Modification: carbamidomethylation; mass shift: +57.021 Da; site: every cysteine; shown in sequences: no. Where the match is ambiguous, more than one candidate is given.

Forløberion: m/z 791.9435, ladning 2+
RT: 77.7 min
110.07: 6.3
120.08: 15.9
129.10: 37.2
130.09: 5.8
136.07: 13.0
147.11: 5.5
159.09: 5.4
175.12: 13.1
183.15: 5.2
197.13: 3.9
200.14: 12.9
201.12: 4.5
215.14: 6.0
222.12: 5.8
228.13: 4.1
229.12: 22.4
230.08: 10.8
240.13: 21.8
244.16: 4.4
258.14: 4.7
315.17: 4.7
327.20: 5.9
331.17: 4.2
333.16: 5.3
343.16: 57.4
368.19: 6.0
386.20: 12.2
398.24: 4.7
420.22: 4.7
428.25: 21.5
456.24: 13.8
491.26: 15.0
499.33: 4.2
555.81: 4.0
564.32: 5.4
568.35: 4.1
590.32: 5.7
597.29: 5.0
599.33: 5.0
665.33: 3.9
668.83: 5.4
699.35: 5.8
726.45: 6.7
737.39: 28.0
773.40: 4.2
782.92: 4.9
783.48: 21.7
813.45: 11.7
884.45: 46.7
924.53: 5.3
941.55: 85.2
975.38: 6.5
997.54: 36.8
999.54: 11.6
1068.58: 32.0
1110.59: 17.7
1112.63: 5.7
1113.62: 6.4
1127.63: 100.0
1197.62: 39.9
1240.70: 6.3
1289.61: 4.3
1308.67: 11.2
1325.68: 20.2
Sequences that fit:
#1 LDNIWGTGGGIRPVK, 0.90
Calculated monoisotopic mass: 1581.8627 Da
Mass error: +6.1 ppm
Fragment matches: y1-H2O (129.10), y1-NH3 (130.09), y1 (147.11), imm W (159.09), internal-PV (197.13), internal-NI-CO (200.14), a2 (201.12), internal-NI (228.13), b2 (229.12), internal-DN (230.08), a3 (315.17), b3 (343.16), a4 (428.25), b4 (456.24), y4 (499.33), y11-NH3^2+ (555.81), y11^2+ (564.32), b6 (699.35), y7 (726.45), parent-H2O^2+ (782.92), y8 (783.48), y10-NH3 (924.53), y10 (941.55), y11-NH3 (1110.59), y11 (1127.63), y12 (1240.70)
Looks chimeric with: EKQEAIFFVAGTSR (2+, m/z 791.91): y1 (175.12), b2 (258.14), b3 (386.20), y5 (491.26), y6 (590.32), y7 (737.39), y8 (884.45), y9 (997.54), y10 (1068.58), y11 (1197.62), y12 (1325.68)

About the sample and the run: The sample material stems from Mytilus edulis. Conditions of this sample: material: digestive gland mitochondria; extract: phosphoprotein enrichment; treatment: normoxic control. Peptides were generated by digestion with trypsin. Tandem mass spectra were obtained on Q Exactive.